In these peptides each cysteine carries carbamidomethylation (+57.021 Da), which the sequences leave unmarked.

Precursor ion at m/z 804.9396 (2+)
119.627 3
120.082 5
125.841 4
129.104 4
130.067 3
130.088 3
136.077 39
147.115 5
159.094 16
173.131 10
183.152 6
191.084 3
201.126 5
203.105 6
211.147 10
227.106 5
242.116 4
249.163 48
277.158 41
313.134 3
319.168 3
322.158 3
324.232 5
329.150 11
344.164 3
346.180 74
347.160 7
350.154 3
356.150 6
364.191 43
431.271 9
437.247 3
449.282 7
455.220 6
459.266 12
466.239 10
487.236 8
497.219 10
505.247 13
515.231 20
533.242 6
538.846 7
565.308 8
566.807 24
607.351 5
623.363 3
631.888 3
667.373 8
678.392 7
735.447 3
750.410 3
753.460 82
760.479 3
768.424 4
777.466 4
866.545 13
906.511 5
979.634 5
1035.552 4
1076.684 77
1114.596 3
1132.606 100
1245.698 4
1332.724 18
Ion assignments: y1-H2O 129.104, y1-NH3 130.088, immonium Y 136.077, y1 147.115, int LS-CO 173.131, int IP-CO 183.152, int LS 201.126, int IP 211.147, int PE 227.106, a2 249.163, b2 277.158, b3-H2O 346.180, int PEE 356.150, b3 364.191, int PEEV 455.220, b4-H2O 459.266, y4 466.239, y5 565.308, y10++ 566.807, int PEEVLV 667.373, y6 678.392, y7 777.466, y8 906.511, y9 1035.552, y10-H2O 1114.596, y10 1132.606, y11 1245.698, y12 1332.724
Likeliest peptide: YLSIPEEVLVTSMK
Estimated confidence: 99%
Modified residues: none
Molecular formula: C73H121N15O23S
Calculated mass: 1607.8480 Da
Error: +10.3 ppm
Matched intensity: 58%
Precursor neutral mass: 1607.865 Da
Order not fixed by the main ion series: Y1-L2, T11-M13

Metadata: Conditions of this sample: material: bacterial cells; medium: meat simulation medium; time: exponential growth phase. Proteolysis was carried out with trypsin. Instrument = Q Exactive HF-X; fragmentation = HCD.